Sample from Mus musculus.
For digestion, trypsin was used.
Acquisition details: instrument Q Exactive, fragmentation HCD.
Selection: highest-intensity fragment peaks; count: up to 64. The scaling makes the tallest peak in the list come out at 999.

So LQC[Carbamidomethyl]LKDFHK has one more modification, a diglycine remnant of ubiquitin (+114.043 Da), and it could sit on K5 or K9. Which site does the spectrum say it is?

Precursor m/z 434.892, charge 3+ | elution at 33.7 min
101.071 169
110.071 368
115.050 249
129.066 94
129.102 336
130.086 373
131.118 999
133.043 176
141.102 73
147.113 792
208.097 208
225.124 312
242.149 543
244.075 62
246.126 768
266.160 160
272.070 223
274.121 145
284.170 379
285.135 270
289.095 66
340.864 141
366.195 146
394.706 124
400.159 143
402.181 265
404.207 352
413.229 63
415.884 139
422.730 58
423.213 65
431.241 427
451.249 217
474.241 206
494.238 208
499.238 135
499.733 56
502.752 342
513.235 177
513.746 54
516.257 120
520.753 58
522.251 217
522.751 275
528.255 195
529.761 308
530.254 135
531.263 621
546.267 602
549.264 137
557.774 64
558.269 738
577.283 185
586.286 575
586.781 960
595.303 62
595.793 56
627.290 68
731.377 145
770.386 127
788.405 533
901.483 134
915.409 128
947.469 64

Modification site K5, peptide LQC[Carbamidomethyl]LK[GG]DFHK. With the modification on K5 there is a fit to y1 at 147.113, y3 at 431.241 and y4 at 546.267; with it on K9 there is not.

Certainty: confident, 99%
Assignments: 586.781 is y8-NH3^2+; 147.113 is y1; 246.126 is C[Carbamidomethyl]L-CO internal; 531.263 is y7^2+; 546.267 is y4; 586.286 is y8-H2O^2+; 242.149 is b2; 788.405 is y5; 431.241 is y3; 284.170 is y2; 130.086 is y1-NH3; 110.071 is H immonium; 129.102 is y1-H2O; 225.124 is b2-NH3; 522.751 is y7-NH3^2+; 285.135 is FH internal; 402.181 is b3; 451.249 is y6^2+; 528.255 is y4-H2O; 133.043 is C(cam) immonium; 101.071 is Q immonium; 266.160 is y2-H2O; 274.121 is C[Carbamidomethyl]L internal; 400.159 is DFH internal; 901.483 is y6; 394.706 is y5^2+; 516.257 is C[Carbamidomethyl]LK[GG] internal; 289.095 is QC[Carbamidomethyl] internal; 413.229 is y3-H2O